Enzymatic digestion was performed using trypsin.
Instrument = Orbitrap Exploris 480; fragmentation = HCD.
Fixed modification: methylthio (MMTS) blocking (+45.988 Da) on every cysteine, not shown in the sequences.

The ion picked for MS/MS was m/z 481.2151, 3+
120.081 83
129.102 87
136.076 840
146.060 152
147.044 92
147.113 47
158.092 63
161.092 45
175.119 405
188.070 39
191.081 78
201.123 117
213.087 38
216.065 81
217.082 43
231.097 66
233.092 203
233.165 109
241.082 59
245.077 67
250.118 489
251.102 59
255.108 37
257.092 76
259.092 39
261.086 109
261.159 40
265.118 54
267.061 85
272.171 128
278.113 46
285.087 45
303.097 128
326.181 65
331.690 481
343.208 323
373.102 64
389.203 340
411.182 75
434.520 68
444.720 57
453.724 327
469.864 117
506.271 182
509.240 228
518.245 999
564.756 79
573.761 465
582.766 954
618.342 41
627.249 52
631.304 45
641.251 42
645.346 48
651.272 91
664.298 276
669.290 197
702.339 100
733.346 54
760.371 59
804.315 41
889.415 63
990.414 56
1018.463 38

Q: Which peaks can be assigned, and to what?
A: 136.076 is imm. Y; 158.092 is y1-NH3; 175.119 is y1; 217.082 is int. ED-CO; 231.097 is int. EE-CO; 241.082 is int. EE-H2O; 245.077 is int. ED; 250.118 is a2; 259.092 is int. EE; 261.086 is b2-NH3; 278.113 is b2; 326.181 is y3-NH3; 331.690 is y5²⁺; 343.208 is y3; 389.203 is y6²⁺; 444.720 is y7-H2O²⁺; 453.724 is y7²⁺; 506.271 is y4; 509.240 is y8-H2O²⁺; 518.245 is y8²⁺; 573.761 is y9-H2O²⁺; 582.766 is y9²⁺; 645.346 is y5-NH3; 664.298 is y10²⁺; 760.371 is y6-NH3; 889.415 is y7-NH3; 1018.463 is y8-NH3

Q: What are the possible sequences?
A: NYEEEDRYPAR
Posterior probability: 99%